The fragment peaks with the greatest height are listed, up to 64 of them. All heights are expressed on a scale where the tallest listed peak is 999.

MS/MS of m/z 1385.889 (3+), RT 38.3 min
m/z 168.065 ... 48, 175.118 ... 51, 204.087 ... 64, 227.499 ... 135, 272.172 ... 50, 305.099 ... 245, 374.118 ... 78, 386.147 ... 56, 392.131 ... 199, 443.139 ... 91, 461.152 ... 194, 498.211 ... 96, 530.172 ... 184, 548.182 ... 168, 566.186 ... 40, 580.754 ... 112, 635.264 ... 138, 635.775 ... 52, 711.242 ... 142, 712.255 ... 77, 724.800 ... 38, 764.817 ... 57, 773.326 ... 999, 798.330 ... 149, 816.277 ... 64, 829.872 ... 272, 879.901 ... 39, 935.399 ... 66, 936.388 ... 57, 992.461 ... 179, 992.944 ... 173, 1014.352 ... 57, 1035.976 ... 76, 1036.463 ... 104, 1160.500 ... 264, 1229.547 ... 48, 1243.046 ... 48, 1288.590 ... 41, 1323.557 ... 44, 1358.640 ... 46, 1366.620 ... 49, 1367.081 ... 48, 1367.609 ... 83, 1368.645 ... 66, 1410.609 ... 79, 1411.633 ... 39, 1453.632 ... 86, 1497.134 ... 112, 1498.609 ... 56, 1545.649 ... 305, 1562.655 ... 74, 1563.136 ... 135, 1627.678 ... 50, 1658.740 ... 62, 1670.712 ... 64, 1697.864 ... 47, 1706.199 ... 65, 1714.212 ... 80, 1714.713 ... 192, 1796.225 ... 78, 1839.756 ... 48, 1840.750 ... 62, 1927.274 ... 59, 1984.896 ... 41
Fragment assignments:
mz,ion
175.118,y1
498.211,y3
635.264,y4
798.330,y5
935.399,y6
1160.500,y8
580.754,y8²⁺
724.800,y10²⁺
1545.649,y11
773.326,y11²⁺
1658.740,y12
829.872,y12²⁺
992.461,y15²⁺
1035.976,y16²⁺
1243.046,y20²⁺
1453.632,y24²⁺
1497.134,y25²⁺
1562.655,y26²⁺
1670.712,y28²⁺
1714.212,y29²⁺
305.099,b2
392.131,b3
566.186,b5
816.277,b7
764.817,y11-NH3²⁺
374.118,b3-H2O
461.152,b4-H2O
548.182,b5-H2O
711.242,b6-H2O
1014.352,b9-H2O
386.147,int PC[Carbamidomethyl]Q
1714.713,y29²⁺ 13C
Top hit: [Acetyl]-MMSSSYSSEMSSSSC[Carbamidomethyl]GTQQSPEVLPC[Carbamidomethyl]QPQHYHC[Carbamidomethyl]YR (prob. 0.99)
Modifications: acetylation on the N-terminus, carbamidomethylation on C15, carbamidomethylation on C26 and carbamidomethylation on C33 | Molecular formula: C169H255N49O62S6 | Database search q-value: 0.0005 | From protein: POF1B actin binding protein (POF1B, A0A3Q1M9P6) | Position in protein: 1-35 | Taxon: Bos taurus | Observed mass: 4154.645 Da | Residues the ladder does not order: M1-M2, S8-E9, S12-C15, G16-Q19, P21-V23, C26-Q27, P28-Q29, C33-Y34

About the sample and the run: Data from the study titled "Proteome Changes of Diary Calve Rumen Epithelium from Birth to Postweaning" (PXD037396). The sample derives from Bos taurus. The digesting enzyme was trypsin. Spectra from Q Exactive HF, fragmentation method HCD.